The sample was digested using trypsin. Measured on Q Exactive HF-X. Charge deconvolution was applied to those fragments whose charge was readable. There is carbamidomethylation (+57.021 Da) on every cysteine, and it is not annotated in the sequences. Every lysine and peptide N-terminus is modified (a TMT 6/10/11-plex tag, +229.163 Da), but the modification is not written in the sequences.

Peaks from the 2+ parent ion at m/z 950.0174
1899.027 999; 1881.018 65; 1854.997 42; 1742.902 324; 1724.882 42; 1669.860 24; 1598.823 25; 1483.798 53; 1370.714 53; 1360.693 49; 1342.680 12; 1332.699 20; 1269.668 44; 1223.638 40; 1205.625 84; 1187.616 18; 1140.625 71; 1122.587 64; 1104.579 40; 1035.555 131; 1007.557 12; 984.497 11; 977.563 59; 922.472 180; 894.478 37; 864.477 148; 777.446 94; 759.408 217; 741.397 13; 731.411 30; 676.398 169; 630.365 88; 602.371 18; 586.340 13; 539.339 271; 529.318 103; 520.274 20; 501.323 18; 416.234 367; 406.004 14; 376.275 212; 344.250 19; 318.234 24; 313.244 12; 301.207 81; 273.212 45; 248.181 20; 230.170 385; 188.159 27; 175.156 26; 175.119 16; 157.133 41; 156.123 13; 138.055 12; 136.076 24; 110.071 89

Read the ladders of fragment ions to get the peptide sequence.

The 2+ precursor at m/z 950.0174 corresponds to a neutral mass of 1898.020 Da.

Beginning at water plus a proton (19.018), read the y ions from the C-terminus:
y1 376.275: +357.257 = K(+229.16)
y2 539.339: +163.064 = Y
y3 676.398: +137.059 = H
y4 777.446: +101.048 = T
y5 864.477: +87.031 = S
y6 977.563: +113.086 = L/I
y7 1140.625: +163.062 = Y
y8 1269.668: +129.043 = E
y9 1370.714: +101.046 = T
y10 1483.798: +113.084 = L/I
y11 1598.823: +115.025 = D
Remainder from the last y ion to MH+: 300.20 = A with the terminal +229.16

Beginning at a proton (1.007), read the b ions from the N-terminus:
b1 301.207: +300.200 = A with the terminal +229.16
b2 416.234: +115.027 = D
b3 529.318: +113.084 = L/I
b4 630.365: +101.047 = T
b5 759.408: +129.043 = E
b6 922.472: +163.064 = Y
b7 1035.555: +113.083 = L/I
b8 1122.587: +87.032 = S
b9 1223.638: +101.051 = T
b10 1360.693: +137.055 = H
Going from the last b ion to the whole peptide (MH+ minus water): 520.32 = a gap, perhaps K(+229.16) + Y

The assignment is ADLTEYLSTHYK, and calculation gives its mass as 1898.019 Da. The ladders do not distinguish L from I.

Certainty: near certain
Identified fragments: 110.071 immonium H | 136.076 immonium Y | 230.170 cleaved tag | 273.212 a1 | 301.207 b1 | 376.275 y1 | 416.234 b2 | 501.323 a3 | 529.318 b3 | 539.339 y2 | 602.371 a4 | 630.365 b4 | 676.398 y3 | 731.411 a5 | 741.397 b5-H2O | 759.408 b5 | 777.446 y4 | 864.477 y5 | 894.478 a6 | 922.472 b6 | 977.563 y6 | 1007.557 a7 | 1035.555 b7 | 1104.579 b8-H2O | 1122.587 b8 | 1140.625 y7 | 1205.625 b9-H2O | 1223.638 b9 | 1269.668 y8 | 1332.699 a10 | 1342.680 b10-H2O | 1360.693 b10 | 1370.714 y9 | 1483.798 y10 | 1598.823 y11 | 1899.027 prec